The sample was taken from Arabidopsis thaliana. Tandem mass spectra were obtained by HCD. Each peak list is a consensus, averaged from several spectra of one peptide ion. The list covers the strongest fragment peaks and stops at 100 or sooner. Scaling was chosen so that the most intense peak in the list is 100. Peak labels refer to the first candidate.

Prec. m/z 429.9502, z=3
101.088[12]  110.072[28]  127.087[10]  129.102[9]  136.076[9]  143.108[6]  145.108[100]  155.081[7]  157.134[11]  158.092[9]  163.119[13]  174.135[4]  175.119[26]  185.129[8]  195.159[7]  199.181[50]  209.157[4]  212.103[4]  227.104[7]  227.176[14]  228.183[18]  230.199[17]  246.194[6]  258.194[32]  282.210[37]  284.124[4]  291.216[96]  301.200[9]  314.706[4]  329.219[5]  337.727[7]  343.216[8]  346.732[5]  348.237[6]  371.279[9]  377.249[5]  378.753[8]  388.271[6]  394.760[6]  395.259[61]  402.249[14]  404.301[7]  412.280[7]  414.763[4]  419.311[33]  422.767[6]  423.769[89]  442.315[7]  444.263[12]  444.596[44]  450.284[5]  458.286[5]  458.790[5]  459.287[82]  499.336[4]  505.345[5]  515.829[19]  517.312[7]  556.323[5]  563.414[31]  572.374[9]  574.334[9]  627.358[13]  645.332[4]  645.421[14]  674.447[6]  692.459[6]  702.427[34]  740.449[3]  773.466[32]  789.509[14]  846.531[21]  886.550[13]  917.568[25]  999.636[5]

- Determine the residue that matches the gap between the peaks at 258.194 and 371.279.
  The gap comes to 113.085. The residue that fits is leucine or isoleucine (L/I), residue mass 113.084.

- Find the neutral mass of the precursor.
  Taking the proton mass 1.00728 off the m/z and then multiplying by 3 gives 1286.829 Da.

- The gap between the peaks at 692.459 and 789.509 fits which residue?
  It works out to 97.050, which fits proline (P) (residue mass 97.053).

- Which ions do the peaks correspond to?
  291.216,y1 +K(+144.10)
563.414,y2 +K(+144.10)
282.210,y2++
692.459,y3 +E
346.732,y3++
789.509,y4 +P
395.259,y4++
846.531,y5 +G
423.769,y5++
917.568,y6 +A
459.287,y6++
515.829,y7++ +I
258.194,b1 +(+144.10)-I
371.279,b2 +I
442.315,b3 +A
499.336,b4 +G
674.447,y3-H2O
337.727,y3-H2O++
414.763,y5-H2O++
450.284,y6-H2O++
230.199,a1
127.087,int(GP-CO)
155.081,int(GP)
157.134,int(IA-CO)
185.129,int(IA)
227.104,int(PE)
284.124,int(GPE)
402.249,int(EK(+144.10))
556.323,int(GPEK(+144.10))
145.108,whole tag

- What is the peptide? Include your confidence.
  (+144.10)-IIAGPEK(+144.10)K(+144.10) - almost certain

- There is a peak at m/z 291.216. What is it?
  That's y1 at m/z 291.216, in other words the last residue (K), charge 1+.

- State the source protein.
  ATP-dependent zinc metalloprotease FTSH 5, chloroplastic (FTSH5, Q9FH02), residues 490 to 497 (other genes whose proteins hold it: 1).

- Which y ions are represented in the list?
  y1, y2, y3, y4, y5, y6 and y7.

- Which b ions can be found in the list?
  b1, b2, b3 and b4.